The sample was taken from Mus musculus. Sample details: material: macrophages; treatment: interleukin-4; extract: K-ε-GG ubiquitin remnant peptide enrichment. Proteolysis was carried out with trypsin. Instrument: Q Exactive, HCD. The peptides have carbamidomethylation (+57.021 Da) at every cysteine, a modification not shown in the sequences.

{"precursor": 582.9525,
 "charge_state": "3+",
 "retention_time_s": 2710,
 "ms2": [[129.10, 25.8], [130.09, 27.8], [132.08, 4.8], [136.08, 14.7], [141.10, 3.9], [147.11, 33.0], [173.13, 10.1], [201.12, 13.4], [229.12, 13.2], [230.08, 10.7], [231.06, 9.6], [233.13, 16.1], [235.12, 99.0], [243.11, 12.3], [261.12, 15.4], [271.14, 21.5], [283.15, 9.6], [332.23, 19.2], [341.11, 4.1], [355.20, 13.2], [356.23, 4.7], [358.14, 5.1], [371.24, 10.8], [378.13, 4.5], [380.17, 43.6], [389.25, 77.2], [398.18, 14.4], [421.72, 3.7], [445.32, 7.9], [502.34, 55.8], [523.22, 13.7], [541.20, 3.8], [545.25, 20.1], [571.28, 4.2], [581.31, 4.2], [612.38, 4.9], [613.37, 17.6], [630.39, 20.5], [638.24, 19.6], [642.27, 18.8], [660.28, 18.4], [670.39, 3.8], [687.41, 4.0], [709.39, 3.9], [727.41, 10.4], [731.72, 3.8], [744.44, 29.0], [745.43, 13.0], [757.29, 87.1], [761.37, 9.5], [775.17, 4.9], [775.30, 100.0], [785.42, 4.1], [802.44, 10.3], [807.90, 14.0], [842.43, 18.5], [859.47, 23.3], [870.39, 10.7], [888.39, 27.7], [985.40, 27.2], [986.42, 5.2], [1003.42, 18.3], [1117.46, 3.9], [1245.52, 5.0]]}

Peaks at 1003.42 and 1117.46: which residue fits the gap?
The step is 114.04; asparagine (N) has residue mass 114.04 and matches it.

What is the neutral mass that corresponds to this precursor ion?
1745.836 Da [(m/z − 1.00728) × 3].

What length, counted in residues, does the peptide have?
The peptide is 13 residues long.

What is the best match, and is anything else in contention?
HPYFDDLDNQIK(gg)K
Reliability: very strong, 99%

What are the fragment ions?
129.10 y1-H2O+ | 130.09 y1-NH3+ | 136.08 imm. Y | 147.11 y1+ | 201.12 internal-DL-CO | 229.12 internal-DL | 230.08 internal-DN | 231.06 internal-DD | 233.13 internal-PY-CO | 235.12 b2+ | 243.11 internal-NQ | 261.12 internal-PY | 356.23 internal-IK(gg) | 358.14 internal-DNQ | 371.24 y2-H2O+ | 378.13 internal-FDD | 380.17 b3-H2O+ | 389.25 y2+ | 398.18 b3+ | 421.72 y6-NH3++ | 502.34 y3+ | 523.22 internal-PYFD | 541.20 internal-YFDD | 545.25 b4+ | 612.38 y4-H2O+ | 613.37 y4-NH3+ | 630.39 y4+ | 642.27 b5-H2O+ | 660.28 b5+ | 727.41 y5-NH3+ | 744.44 y5+ | 757.29 b6-H2O+ | 775.30 b6+ | 842.43 y6-NH3+ | 859.47 y6+ | 888.39 b7+ | 985.40 b8-H2O+ | 1003.42 b8+ | 1117.46 b9+ | 1245.52 b10+

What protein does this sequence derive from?
Cyclin-dependent kinase 1 (Cdk1, P11440), residues 284 to 296; the same sequence is also encoded elsewhere (other genes: 1).

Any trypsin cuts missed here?
Missed cleavages: none.